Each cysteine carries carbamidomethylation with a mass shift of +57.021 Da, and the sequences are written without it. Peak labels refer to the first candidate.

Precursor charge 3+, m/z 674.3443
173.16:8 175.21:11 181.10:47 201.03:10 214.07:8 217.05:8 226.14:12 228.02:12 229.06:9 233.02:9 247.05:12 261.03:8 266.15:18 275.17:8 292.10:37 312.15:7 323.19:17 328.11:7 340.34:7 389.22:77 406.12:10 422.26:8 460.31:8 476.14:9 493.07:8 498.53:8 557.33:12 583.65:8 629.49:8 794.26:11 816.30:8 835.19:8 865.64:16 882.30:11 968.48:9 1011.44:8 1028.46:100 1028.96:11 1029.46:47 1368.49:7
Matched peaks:
| m/z | ion |
|---|---|
| 175.21 | y1 +R |
| 312.15 | y2 +H |
| 266.15 | y4(2+) +FA |
| 1028.46 | y8 |
| 816.30 | y13(2+) |
| 292.10 | b2 +YQ |
| 1011.44 | y8-NH3 |
| 275.17 | b2-NH3 |
| 865.64 | y14(2+) or b7 |
Interpretation: YQVFVNNKPICQFAHR
Match probability: 0.90
Other contenders: none
Elemental formula: C92H137N27O23S
Calculated mass: 2020.0101 Da
Explained intensity: 33%
Bonds covered: 6 of 15
Measured neutral mass: 2020.011 Da
Cleavage: one end was not made by the enzyme
Order not shown by the fragments: Y1-Q2, F4-K8, P9-Q12, F13-A14

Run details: The peptides come from proteins digested with trypsin. Tandem mass spectra were obtained by HCD. Expect fragment mass errors of up to 0.5 m/z.